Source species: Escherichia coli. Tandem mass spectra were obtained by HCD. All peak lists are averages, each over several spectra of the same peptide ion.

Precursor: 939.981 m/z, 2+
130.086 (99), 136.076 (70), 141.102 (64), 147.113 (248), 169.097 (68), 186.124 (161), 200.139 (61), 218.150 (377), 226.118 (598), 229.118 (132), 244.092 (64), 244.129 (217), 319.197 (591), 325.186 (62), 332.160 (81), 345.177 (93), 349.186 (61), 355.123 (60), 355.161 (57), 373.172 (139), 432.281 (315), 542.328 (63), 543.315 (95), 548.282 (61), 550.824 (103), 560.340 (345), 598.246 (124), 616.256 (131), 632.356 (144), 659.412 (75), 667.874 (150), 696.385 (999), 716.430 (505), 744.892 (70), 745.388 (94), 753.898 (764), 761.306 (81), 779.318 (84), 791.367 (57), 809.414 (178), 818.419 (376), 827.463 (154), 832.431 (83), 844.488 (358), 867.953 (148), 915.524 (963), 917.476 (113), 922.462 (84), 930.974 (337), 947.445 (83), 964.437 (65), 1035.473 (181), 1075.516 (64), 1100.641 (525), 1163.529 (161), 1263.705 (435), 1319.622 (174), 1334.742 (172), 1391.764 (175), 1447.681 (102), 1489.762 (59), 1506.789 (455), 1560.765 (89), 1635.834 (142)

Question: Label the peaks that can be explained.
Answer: 147.11: y1, 218.15: y2, 319.20: y3, 432.28: y4, 560.34: y5, 659.41: y6, 716.43: y7, 844.49: y8, 915.52: y9, 1506.79: y14, 753.90: y14 2+, 1635.83: y15, 818.42: y15 2+, 867.95: y16 2+, 244.13: b3, 373.17: b4, 964.44: b9, 1035.47: b10, 1163.53: b11, 1319.62: b13, 1447.68: b14, 1560.77: b15, 130.09: y1-NH3, 200.14: y2-H2O, 542.33: y5-H2O, 543.32: y5-NH3, 827.46: y8-NH3, 1489.76: y14-NH3, 744.89: y14-H2O 2+, 745.39: y14-NH3 2+, 809.41: y15-H2O 2+, 226.12: b3-H2O, 355.16: b4-H2O, 598.25: b7-NH3, 761.31: b8-NH3, 345.18: a4, 930.97: precursor-H2O 2+, 229.12: int VE, 244.09: int EN, 136.08: imm. Y

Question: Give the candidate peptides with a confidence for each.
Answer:
1. GSVENGAYK(cm)AQGVQLTAK (very high, 99%)

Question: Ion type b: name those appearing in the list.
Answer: b3, b4, b9, b10, b11, b13, b14 and b15.

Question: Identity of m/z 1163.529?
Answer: m/z 1163.529 = b11; the first 11 residues (GSVENGAYKAQ), charge 1+.

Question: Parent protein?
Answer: Outer membrane protein A (ompA, P0A910), residues 86 to 103.

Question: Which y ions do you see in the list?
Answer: y1, y2, y3, y4, y5, y6, y7, y8, y9, y14, y15 and y16.